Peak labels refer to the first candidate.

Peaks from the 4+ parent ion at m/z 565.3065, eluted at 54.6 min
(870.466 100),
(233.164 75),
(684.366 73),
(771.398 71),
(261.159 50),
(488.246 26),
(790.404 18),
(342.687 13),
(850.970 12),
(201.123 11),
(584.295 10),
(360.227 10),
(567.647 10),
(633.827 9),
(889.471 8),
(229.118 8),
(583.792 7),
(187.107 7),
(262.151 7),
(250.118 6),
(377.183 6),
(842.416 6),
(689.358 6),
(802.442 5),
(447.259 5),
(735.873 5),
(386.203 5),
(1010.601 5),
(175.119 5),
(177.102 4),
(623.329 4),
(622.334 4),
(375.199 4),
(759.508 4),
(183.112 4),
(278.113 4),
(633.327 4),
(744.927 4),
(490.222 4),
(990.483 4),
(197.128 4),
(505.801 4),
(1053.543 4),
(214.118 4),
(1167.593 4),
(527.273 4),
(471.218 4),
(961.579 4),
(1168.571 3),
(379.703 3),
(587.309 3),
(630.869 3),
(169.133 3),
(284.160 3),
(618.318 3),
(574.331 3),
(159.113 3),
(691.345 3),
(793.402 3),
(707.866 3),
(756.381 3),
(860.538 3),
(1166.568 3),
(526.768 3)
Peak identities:
y10	1010.60
y10(2+)	505.80
y11(2+) +H	574.33
y12(2+) +I	630.87
y14(2+) +ID	744.93
y15(2+) +D	802.44
y16(2+) +P	850.97
y16(3+)	567.65
b2 +LD	229.12
y3-NH3	284.16
a2	201.12
Likeliest peptide: LDIDTPDIDIHGPEGKLKGPK (prob. 90%)
Calculated mass: 2257.1954 Da; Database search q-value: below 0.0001; Protein: AHNAK nucleoprotein (Ahnak, E9Q616); Protein's organism: Mus musculus; Measured neutral mass: 2257.197 Da
Likely also present: VAGHSLGYGFVNYVTAKDAER, charge 4, m/z 564.29; its peaks: y1 175.12, y3 375.20, y4 490.22, y5 618.32, y6 689.36, y7 790.40, b9 842.42, y8 889.47

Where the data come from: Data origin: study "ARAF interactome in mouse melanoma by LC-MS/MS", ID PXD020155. Organism: Mus musculus. The sample: strain: NRAS-mutated mouse melanoma cells; material: cultured melanoma cells; medium: HAM F-12 with 10% fetal bovine serum; extract: anti-ARAF immunoprecipitation, on-bead tryptic digest. The protein sample was treated with trypsin for digestion. Tandem mass spectra were obtained on Q Exactive HF-X by means of HCD fragmentation.